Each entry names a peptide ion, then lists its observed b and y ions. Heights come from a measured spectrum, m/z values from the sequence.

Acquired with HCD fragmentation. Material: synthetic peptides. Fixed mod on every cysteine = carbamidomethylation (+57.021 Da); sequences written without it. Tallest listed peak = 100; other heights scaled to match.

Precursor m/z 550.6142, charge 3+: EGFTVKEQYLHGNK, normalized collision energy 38
peak(131.081, 3) [y2^2+]
peak(147.113, 33) [y1]
peak(187.071, 26) [b2]
peak(228.122, 25) [y4^2+]
peak(261.156, 24) [y2]
peak(284.664, 5) [y5^2+]
peak(318.177, 81) [y3]
peak(334.140, 4) [b3]
peak(366.195, 2) [y6^2+]
peak(435.187, 2) [b4]
peak(455.236, 100) [y4]
peak(494.746, 7) [y8^2+]
peak(534.256, 4) [b5]
peak(541.761, 8) [b9^2+]
peak(558.793, 57) [y9^2+]
peak(568.320, 34) [y5]
peak(608.328, 19) [y10^2+]
peak(658.852, 16) [y11^2+]
peak(662.351, 14) [b6]
peak(695.344, 2) [b12^2+]
peak(731.383, 27) [y6]
peak(732.386, 11) [y12^2+]
peak(760.896, 6) [y13^2+]
peak(791.393, 4) [b7]
peak(859.442, 14) [y7]
peak(919.452, 3) [b8]
peak(988.485, 36) [y8]
peak(1082.515, 3) [b9]
peak(1116.580, 19) [y9]
peak(1215.648, 3) [y10]

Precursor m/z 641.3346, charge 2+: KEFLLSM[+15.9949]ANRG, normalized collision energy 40
peak(232.140, 27) [y2]
peak(258.145, 98) [b2]
peak(346.183, 23) [y3]
peak(405.213, 73) [b3]
peak(417.220, 76) [y4]
peak(518.297, 43) [b4]
peak(564.256, 30) [y5]
peak(631.381, 16) [b5]
peak(651.288, 100) [y6]
peak(764.372, 97) [y7]
peak(877.456, 34) [y8]
peak(1024.524, 36) [y9]
peak(1153.567, 29) [y10]

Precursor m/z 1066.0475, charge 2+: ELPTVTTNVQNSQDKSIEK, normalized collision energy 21
peak(276.155, 6) [y2]
peak(476.271, 7) [y4]
peak(540.303, 4) [b5]
peak(604.366, 12) [y5]
peak(641.350, 5) [b6]
peak(796.400, 6) [y14^2+]
peak(845.934, 3) [y15^2+]
peak(871.931, 4) [b16^2+]
peak(928.473, 3) [b17^2+]
peak(934.484, 3) [y8]
peak(944.984, 100) [y17^2+]
peak(955.509, 6) [b9]
peak(992.995, 9) [b18^2+]
peak(1001.526, 9) [y18^2+]
peak(1048.527, 16) [y9]
peak(1176.585, 11) [y10]
peak(1275.654, 4) [y11]
peak(1389.697, 7) [y12]
peak(1490.745, 6) [y13]
peak(1527.729, 4) [b14]
peak(1591.792, 15) [y14]
peak(1855.940, 4) [b17]

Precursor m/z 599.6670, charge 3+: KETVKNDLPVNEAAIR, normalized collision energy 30
peak(175.119, 8) [y1]
peak(258.145, 6) [b2]
peak(288.203, 2) [y2]
peak(337.185, 1) [y6^2+]
peak(350.703, 1) [b6^2+]
peak(359.193, 4) [b3]
peak(359.240, 8) [y3]
peak(386.719, 1) [y7^2+]
peak(408.217, 19) [b7^2+]
peak(430.277, 26) [y4]
peak(435.246, 65) [y8^2+]
peak(458.261, 13) [b4]
peak(464.759, 17) [b8^2+]
peak(491.788, 7) [y9^2+]
peak(513.285, 16) [b9^2+]
peak(559.320, 19) [y5]
peak(562.819, 8) [b10^2+]
peak(586.356, 7) [b5]
peak(619.841, 3) [b11^2+]
peak(670.370, 6) [y12^2+]
peak(673.363, 80) [y6]
peak(700.399, 2) [b6]
peak(719.880, 2) [b13^2+]
peak(755.399, 3) [b14^2+]
peak(770.428, 6) [y14^2+]
peak(772.431, 30) [y7]
peak(815.426, 9) [b7]
peak(834.949, 7) [y15^2+]
peak(869.484, 100) [y8]
peak(928.510, 24) [b8]
peak(982.568, 5) [y9]
peak(1097.595, 2) [y10]
peak(1124.631, 2) [b10]
peak(1211.638, 2) [y11]